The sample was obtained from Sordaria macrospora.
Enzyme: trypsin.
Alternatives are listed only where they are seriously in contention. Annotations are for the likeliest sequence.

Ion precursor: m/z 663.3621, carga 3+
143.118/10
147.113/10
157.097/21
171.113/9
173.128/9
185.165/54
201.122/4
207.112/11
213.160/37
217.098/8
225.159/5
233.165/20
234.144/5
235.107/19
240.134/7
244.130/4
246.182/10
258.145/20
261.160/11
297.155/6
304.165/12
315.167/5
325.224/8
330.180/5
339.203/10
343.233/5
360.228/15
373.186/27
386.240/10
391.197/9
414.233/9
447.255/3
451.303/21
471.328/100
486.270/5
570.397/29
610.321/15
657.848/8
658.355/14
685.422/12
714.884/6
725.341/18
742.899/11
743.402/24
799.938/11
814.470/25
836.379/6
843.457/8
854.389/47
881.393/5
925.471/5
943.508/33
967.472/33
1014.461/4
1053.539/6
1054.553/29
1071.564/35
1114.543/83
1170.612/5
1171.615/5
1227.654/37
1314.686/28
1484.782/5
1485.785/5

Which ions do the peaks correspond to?
147.113 y1
246.182 y2
471.328 y4
570.397 y5
685.422 y6
814.470 y7
943.508 y8
1071.564 y9
1227.654 y11
1314.686 y12
657.848 y12++
1484.782 y14
742.899 y14++
157.097 b2
304.165 b3
391.197 b4
373.186 b4-H2O
486.270 b5-H2O
743.402 b8-H2O
143.118 int. IG-CO
171.113 int. IG
173.128 int. SI-CO
201.122 int. SI
207.112 int. FS-CO
217.098 int. FS-H2O
235.107 int. FS
240.134 int. SIG-H2O
244.130 int. SGV
258.145 int. SIG
315.167 int. GLSG
325.224 int. VPK
1485.785 y14 M+1

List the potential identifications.
GVFSIGLSGVQEEDVPKVK
Match confidence: 0.99
Probable second peptide in the scan: VIFLEDYNVSK (2+, m/z 663.85): b2 213.160, y2 234.144, b3 360.228, y4 447.255, y5 610.321, y6 725.341, y7 854.389, y8 967.472, y9 1114.543